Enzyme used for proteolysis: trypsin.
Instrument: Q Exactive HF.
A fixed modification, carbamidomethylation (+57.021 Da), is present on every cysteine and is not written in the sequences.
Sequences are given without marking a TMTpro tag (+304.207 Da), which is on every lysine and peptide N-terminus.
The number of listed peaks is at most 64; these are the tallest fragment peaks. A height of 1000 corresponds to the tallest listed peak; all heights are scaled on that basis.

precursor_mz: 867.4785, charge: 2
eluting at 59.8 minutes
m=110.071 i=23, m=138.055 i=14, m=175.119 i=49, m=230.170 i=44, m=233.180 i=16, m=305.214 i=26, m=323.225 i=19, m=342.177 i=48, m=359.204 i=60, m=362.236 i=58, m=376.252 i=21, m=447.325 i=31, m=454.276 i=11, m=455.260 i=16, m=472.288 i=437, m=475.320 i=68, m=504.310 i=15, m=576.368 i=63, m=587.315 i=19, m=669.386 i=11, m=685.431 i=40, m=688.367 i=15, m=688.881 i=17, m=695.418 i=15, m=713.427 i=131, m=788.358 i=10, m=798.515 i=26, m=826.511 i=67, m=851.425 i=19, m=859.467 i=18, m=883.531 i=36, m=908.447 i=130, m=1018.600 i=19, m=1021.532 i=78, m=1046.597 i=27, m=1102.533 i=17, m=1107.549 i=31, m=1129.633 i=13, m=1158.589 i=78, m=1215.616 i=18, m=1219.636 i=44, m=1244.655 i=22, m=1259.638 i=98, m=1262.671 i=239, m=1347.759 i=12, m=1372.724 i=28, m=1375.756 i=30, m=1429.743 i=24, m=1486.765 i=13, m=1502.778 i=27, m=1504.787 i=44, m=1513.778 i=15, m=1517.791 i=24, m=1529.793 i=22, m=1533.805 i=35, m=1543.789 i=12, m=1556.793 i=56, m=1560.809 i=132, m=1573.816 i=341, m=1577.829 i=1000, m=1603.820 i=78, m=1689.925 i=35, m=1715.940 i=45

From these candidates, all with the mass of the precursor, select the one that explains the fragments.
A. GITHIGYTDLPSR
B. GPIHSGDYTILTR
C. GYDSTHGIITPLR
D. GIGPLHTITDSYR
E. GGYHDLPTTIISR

The answer is GITHIGYTDLPSR, option A. Matched b and y ions per candidate: 20 for A, 3 for B, 4 for C, 5 for D and 3 for E.

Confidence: 99%
Peak labels: imm(H) = 110.071 | y1+ = 175.119 | whole tag = 305.214 | y3-NH3+ = 342.177 | y3+ = 359.204 | b1+ = 362.236 | a2+ = 447.325 | y4-H2O+ = 454.276 | y4-NH3+ = 455.260 | y4+ = 472.288 | b2+ = 475.320 | b3+ = 576.368 | y5+ = 587.315 | a4+ = 685.431 | y6+ = 688.367 | b4-H2O+ = 695.418 | b4+ = 713.427 | a5+ = 798.515 | b5+ = 826.511 | y7+ = 851.425 | b6+ = 883.531 | y8+ = 908.447 | a7+ = 1018.600 | y9+ = 1021.532 | b7+ = 1046.597 | b8-H2O+ = 1129.633 | y10+ = 1158.589 | b9-H2O+ = 1244.655 | y11+ = 1259.638 | b9+ = 1262.671 | a10+ = 1347.759 | y12+ = 1372.724 | b10+ = 1375.756